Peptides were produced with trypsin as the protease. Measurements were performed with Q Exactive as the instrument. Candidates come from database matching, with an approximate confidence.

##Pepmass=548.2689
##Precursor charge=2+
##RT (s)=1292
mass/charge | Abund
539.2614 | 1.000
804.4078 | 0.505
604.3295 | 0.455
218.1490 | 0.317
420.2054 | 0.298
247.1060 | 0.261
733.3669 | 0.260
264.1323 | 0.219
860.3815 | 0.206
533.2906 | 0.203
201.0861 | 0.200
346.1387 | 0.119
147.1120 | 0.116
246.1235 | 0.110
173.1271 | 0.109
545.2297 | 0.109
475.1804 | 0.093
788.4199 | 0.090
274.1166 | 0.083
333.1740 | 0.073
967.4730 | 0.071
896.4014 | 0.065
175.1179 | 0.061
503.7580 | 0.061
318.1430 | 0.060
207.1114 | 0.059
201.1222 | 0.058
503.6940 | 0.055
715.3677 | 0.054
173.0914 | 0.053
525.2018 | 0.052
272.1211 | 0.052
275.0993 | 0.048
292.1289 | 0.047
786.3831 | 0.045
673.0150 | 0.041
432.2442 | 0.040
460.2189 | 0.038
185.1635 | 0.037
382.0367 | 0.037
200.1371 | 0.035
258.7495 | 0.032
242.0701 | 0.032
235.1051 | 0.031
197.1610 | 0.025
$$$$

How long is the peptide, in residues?
10 residues.

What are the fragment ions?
{"y1+ +K": 147.1120, "y2+ +A": 218.1490, "y3+ +D": 333.1740, "y4+ +S": 420.2054, "y5+ +L": 533.2906, "y6+ +A": 604.3295, "y7+ +E": 733.3669, "y8+ +A": 804.4078, "y9+ +Y": 967.4730, "b2+ +QY": 292.1289, "y2-H2O+": 200.1371, "y2-NH3+": 201.1222, "y7-H2O+": 715.3677, "b2-H2O+": 274.1166, "b2-NH3+": 275.0993, "b3-NH3+": 346.1387, "b4-NH3+": 475.1804, "b5-H2O+": 545.2297, "b8-H2O+": 860.3815, "a2+": 264.1323, "precursor-H2O++": 539.2614, "internal AE-CO": 173.0914, "internal AE": 201.0861, "internal YA-CO": 207.1114, "internal YA": 235.1051, "internal AEA": 272.1211}

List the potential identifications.
QYAEALSDAK
Conf.: 0.99
Close rivals: none

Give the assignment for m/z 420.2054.
The peak at m/z 420.2054 belongs to y4+, i.e. the last 4 residues (SDAK), charge 1+.

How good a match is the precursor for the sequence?
Since the calculated m/z is 548.2695, the error works out to -1.1 ppm.

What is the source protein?
Hsp70-Hsp90 organizing protein 1 (HOP1, Q9LNB6), residues 51 to 60 (other genes whose proteins hold it: 3).